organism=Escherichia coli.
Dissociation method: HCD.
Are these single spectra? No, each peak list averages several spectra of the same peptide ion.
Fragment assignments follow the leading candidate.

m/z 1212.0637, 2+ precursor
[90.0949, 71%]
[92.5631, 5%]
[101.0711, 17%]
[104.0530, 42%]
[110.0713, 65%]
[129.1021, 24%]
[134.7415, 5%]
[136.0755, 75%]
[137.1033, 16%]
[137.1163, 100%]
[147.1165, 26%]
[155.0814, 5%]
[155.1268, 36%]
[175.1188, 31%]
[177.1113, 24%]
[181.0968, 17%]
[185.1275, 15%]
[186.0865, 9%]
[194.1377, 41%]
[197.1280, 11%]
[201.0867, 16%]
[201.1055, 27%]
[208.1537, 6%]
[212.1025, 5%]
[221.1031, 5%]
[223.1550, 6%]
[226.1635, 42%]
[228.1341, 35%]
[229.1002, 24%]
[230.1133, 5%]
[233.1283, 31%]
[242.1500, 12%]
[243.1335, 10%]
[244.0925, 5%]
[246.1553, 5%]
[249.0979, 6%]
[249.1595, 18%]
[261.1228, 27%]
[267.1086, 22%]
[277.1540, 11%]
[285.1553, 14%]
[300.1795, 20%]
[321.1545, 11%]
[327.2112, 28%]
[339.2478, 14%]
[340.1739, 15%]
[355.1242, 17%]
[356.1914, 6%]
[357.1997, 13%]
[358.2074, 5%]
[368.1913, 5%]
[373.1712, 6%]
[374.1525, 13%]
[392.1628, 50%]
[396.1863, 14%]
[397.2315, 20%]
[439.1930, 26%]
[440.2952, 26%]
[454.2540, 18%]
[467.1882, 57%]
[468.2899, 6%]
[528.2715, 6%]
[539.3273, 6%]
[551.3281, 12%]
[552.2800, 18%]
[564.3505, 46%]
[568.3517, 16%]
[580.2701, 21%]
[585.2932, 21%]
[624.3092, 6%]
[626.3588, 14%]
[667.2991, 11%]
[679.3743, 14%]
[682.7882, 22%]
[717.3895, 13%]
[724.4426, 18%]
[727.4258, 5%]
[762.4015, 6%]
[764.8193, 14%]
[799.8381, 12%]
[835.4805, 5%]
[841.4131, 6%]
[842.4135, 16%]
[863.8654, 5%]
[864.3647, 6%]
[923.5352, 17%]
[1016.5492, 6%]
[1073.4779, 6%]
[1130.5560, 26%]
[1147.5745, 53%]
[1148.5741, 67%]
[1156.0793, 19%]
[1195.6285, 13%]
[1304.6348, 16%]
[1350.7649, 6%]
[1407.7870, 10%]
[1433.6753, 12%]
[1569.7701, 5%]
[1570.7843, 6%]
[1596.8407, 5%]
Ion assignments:
* 101.07 = imm(Q)
* 110.07 = imm(H)
* 136.08 = imm(Y)
* 137.12 = y1-H2O
* 155.13 = y1
* 201.09 = b2
* 208.15 = y2-H2O
* 212.10 = internal ASA-H2O
* 226.16 = y2
* 230.11 = internal ASA
* 339.25 = y3
* 439.19 = a4
* 467.19 = b4
* 468.29 = y4
* 539.33 = y5
* 552.28 = a5
* 580.27 = b5
* 626.36 = y6
* 667.30 = b6
* 682.79 = b13^2
* 799.84 = b15^2
* 863.87 = b16^2
* 864.36 = b16^2 iso1
Shortlist:
1. AEEHISSSHGDVDYAQASAELAK[+8.0142] | secure
Modifications: a heavy SILAC label on K23
Formula: C95[13C]6H155N27[15N]2O40
Calculated mass: 2422.1128 Da
Protein match: ATP synthase epsilon chain (atpC, P0A6E6)
Stretches of unproven order: A1-E2, E3-H4, S7-D13, Y14-A15